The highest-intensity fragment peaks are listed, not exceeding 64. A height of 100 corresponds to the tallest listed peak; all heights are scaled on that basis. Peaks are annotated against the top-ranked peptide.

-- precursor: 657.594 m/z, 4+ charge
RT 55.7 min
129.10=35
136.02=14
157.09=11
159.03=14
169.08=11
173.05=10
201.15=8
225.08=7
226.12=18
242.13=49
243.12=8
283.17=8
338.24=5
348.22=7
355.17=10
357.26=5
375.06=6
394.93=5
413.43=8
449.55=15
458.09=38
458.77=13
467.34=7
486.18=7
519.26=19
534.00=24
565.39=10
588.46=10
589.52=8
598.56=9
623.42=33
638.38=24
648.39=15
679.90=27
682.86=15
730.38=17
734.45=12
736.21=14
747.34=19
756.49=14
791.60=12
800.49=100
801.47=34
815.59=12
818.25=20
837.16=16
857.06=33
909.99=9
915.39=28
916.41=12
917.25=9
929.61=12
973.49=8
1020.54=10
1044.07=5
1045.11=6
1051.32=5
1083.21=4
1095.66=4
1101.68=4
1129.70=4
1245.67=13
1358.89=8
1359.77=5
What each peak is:
348.22,y3
519.26,y5
747.34,y7
915.39,y9
242.13,b2
355.17,b3
1129.70,b10
565.39,b10(2+)
800.49,b14(2+)
534.00,b14(3+)
857.06,b15(2+)
129.10,y1-H2O
730.38,y7-NH3
225.08,b2-NH3
338.24,b3-NH3
791.60,b14-H2O(2+)
1101.68,a10
458.09,y9(2+) or b12(3+)
818.25,y8 or y15(2+)
916.41,y9 M+1
Suggested sequence: LQIPKPLSDHLQNDLPANNGNNSK
Match confidence: high
Lower-ranked matches: none close
Modified residues: none | Theoretical neutral mass: 2626.3463 Da | Explained intensity: 47% | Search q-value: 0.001 | Protein: Zinc finger FYVE domain-containing protein (Zfyve9, A2A8R0) | Location: 561-584 | Taxon: Mus musculus | Observed mass: 2626.347 Da | Order not shown by the fragments: L1-Q2, P4-H10, L11-D14, P16-A17, G20-N21, N22-K24

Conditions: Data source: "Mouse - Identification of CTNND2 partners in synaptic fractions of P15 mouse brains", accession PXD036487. In terms of species, the sample is from Mus musculus. Conditions of this sample: strain: Swiss; material: brain synaptic membrane fraction; time: postnatal day 15. Enzyme: trypsin. Setup: Orbitrap Fusion, HCD. The fragment scans are low resolution (about ±0.5 m/z).